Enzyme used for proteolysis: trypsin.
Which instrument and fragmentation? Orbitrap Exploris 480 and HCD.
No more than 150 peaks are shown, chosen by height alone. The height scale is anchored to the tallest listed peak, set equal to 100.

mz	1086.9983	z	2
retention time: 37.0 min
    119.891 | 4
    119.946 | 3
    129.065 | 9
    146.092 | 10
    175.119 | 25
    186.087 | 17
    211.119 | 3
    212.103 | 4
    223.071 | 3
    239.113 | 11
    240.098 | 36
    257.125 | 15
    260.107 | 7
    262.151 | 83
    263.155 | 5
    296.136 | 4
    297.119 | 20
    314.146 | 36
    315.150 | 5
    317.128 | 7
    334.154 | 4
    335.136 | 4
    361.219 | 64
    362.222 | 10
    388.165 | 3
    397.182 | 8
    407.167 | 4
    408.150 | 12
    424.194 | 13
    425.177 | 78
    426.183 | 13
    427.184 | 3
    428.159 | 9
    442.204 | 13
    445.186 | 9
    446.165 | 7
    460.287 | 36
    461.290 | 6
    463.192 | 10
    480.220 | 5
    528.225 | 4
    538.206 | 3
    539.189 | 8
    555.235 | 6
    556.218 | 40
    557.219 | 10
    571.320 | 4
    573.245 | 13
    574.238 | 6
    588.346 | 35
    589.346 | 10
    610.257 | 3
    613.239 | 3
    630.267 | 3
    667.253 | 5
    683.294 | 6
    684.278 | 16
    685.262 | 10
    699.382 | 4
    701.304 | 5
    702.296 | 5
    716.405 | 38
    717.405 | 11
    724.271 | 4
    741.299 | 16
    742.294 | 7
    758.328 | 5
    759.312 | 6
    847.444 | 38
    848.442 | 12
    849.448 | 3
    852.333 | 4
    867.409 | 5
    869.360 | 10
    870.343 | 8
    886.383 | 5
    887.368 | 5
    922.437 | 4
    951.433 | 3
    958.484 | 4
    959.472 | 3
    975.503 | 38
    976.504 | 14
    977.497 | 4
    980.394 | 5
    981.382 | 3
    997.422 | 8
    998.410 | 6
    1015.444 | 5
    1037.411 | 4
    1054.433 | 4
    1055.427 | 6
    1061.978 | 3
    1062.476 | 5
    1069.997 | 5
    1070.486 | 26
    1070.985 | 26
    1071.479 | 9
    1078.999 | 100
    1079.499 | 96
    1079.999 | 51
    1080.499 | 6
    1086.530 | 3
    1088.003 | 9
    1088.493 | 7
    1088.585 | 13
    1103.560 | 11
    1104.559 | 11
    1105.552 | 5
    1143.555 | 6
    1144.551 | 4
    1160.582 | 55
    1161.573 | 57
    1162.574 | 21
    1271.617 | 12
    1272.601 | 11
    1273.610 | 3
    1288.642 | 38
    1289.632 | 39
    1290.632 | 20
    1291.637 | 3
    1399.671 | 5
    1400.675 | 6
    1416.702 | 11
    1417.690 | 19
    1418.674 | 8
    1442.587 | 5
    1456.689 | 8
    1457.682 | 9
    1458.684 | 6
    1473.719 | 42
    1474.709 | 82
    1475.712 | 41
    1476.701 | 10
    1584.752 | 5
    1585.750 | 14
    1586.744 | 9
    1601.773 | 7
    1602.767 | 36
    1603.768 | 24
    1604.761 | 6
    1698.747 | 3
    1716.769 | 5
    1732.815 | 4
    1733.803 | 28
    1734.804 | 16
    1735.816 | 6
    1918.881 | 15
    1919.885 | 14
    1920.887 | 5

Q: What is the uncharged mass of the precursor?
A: Neutral mass: 2171.982 Da; formula: (m/z − 1.00728) × 2.

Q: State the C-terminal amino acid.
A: Arginine, symbol R.

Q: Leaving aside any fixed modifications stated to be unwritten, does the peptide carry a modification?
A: Yes, it carries cyclisation to pyroglutamate on the N-terminus and oxidation on M5.

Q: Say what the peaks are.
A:
175.119: y(1) +R
262.151: y(2) +S
361.219: y(3) +V
460.287: y(4) +V
588.346: y(5) +Q
716.405: y(6) +Q
847.444: y(7) +M
975.503: y(8) +Q
1103.560: y(9) +Q
1160.582: y(10) +G
1288.642: y(11) +Q
1416.702: y(12) +Q
1473.719: y(13) +G
1601.773: y(14) +Q
240.098: b(2) +[Gln->pyro-Glu]-QQ
297.119: b(3) +G
425.177: b(4) +Q
571.320: y(5)-NH3
699.382: y(6)-NH3
958.484: y(8)-NH3
1143.555: y(10)-NH3
1271.617: y(11)-NH3
1399.671: y(12)-NH3
1456.689: y(13)-NH3
1584.752: y(14)-NH3
223.071: b(2)-NH3
407.167: b(4)-H2O
408.150: b(4)-NH3
212.103: a(2)
397.182: a(4)
186.087: int. QG
257.125: int. QQ
260.107: int. QM
314.146: int. QGQ
388.165: int. QQM
442.204: int. QGQQ
445.186: int. GQQM
263.155: y(2) 13C
315.150: int. QGQ 13C
362.222: y(3) 13C
426.183: b(4) 13C
427.184: b(4) 13C2
461.290: y(4) 13C
589.346: y(5) 13C
717.405: y(6) 13C
848.442: y(7) 13C
849.448: y(7) 13C2
976.504: y(8) 13C
1104.559: y(9) 13C
1144.551: y(10)-NH3 13C
1400.675: y(12)-NH3 13C
1457.682: y(13)-NH3 13C
1458.684: y(13)-NH3 13C2

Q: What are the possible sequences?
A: {"[Gln->pyro-Glu]-QQGQM[Oxidation]QGQQGQQMQQVVSR": "99%"}

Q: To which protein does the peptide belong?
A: Bifunctional inhibitor/plant lipid transfer protein/seed storage helical domain-containing protein (HID58_001665, A0ABQ8EK46, Brassica napus), residues 133 to 151.

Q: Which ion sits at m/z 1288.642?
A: The peak at m/z 1288.642 is assigned to y(11), which represents the last 11 residues (QGQQMQQVVSR), charge 1+.

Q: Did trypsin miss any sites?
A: No missed sites.